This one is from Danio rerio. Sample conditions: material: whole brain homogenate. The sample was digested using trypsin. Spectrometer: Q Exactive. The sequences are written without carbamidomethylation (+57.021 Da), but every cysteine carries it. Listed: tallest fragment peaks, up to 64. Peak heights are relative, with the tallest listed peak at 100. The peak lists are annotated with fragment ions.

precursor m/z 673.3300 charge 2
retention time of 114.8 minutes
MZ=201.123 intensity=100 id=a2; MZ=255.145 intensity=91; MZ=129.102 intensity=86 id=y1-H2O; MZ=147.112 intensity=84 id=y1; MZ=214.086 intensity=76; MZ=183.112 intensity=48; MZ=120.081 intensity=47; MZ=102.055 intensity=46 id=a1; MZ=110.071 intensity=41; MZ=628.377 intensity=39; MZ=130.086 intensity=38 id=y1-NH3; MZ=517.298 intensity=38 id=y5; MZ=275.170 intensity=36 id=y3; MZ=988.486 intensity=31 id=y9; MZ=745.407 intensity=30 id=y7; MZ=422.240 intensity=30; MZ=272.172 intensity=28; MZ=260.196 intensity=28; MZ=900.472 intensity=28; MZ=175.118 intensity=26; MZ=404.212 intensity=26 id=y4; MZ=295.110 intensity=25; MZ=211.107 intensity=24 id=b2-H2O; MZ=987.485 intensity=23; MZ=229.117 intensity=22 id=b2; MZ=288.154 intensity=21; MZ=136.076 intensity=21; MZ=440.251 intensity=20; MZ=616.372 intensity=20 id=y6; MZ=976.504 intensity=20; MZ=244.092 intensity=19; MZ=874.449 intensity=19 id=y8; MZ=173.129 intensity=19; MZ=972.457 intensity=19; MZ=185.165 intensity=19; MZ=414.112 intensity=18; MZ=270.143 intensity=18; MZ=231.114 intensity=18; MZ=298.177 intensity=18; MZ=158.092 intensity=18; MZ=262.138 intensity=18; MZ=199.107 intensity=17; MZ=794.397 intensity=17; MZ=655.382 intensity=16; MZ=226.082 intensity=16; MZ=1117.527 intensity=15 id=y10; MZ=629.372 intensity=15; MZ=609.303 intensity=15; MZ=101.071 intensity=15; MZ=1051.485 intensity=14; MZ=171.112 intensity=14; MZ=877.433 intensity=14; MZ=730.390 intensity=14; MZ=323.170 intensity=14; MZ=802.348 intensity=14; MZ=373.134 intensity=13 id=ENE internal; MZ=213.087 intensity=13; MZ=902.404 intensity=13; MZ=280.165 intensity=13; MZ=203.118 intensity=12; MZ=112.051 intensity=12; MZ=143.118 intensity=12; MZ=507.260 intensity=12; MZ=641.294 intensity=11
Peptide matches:
1. EVENEEVLEGAK, 0.99
Modified residues: none | Elemental formula: C56H92N14O24 | Error: +3.4 ppm | Intensity explained: 37% | Bond coverage: 9 of 11 | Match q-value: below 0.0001 | Protein: Microtubule-associated protein (map2, A0A8M3AW90) | Residues: 1063-1074 | Organism: Danio rerio | Order taken from the database: E1-V2, G10-A11